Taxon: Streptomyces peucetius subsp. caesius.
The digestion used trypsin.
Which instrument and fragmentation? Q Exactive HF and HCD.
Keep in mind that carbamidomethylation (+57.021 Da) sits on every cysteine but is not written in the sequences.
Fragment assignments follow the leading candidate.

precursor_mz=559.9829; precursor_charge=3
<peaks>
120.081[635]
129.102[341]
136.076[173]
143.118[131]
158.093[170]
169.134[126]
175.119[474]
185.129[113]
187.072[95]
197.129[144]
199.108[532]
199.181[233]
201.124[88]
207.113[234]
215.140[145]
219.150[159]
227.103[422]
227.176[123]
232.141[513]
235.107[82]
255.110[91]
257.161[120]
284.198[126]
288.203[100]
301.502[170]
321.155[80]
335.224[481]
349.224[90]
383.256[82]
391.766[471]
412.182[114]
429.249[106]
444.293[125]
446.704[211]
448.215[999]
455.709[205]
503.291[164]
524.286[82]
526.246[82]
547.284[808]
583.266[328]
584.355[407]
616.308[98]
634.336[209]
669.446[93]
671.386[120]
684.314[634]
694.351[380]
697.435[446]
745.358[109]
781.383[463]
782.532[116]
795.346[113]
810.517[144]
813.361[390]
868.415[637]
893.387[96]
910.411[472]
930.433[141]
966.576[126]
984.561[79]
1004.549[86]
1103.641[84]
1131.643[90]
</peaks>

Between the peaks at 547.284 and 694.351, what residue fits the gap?
The gap is 147.067, which matches phenylalanine (F), residue mass 147.068.

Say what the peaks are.
175.12: y1
232.14: y2
448.22: y4
547.28: y5
694.35: y6
781.38: y7
868.42: y8
584.36: b5
697.44: b6
349.22: b6^2+
810.52: b7
1131.64: b10
158.09: y1-17
219.15: b4-18^2+
966.58: b9-18
187.07: internal EG
201.12: internal LS
207.11: internal SF-28
235.11: internal SF
120.08: F immonium

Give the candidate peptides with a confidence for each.
GKRLEILSSFVSEGR
Conf.: high
Probable second peptide in the scan: ILQGSVGIPETGGMYR, 3+, precursor 559.96. Ions: b2 227.18, y4 526.25, y5 583.27, y6 684.31, y7 813.36, y8 910.41